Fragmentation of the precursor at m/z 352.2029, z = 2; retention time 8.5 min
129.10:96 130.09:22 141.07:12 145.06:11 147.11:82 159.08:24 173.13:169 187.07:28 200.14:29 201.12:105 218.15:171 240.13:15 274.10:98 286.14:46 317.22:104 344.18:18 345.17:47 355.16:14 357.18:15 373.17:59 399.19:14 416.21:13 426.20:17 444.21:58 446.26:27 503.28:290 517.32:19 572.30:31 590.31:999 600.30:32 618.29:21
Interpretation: ISGEVAK
Est. probability: 0.99
Other contenders: none
Mods: none | Calculated monoisotopic mass: 702.3912 Da | Precursor error: +0.1 ppm | Matched intensity: 90% | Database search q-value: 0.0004 | Protein's organism: Escherichia coli | Order not fixed by the main ion series: none
Matched peaks: 590.31: y6; 503.28: y5; 218.15: y2; 173.13: a2; 201.12: b2; 317.22: y3; 274.10: SGE internal; 129.10: y1-H2O; 147.11: y1; 373.17: SGEV internal; 286.14: GEV internal; 572.30: y6-H2O; 200.14: y2-H2O; 187.07: GE internal; 446.26: y4; 159.08: GE-CO internal; 130.09: y1-NH3; 357.18: GEVA internal; 240.13: b3-H2O; 145.06: SG internal

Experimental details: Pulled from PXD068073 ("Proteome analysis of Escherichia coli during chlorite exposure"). organism=Escherichia coli. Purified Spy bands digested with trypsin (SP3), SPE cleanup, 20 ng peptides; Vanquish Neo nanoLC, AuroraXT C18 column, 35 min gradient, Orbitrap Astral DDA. The proteins were cleaved with trypsin. Acquisition instrument: Orbitrap Astral.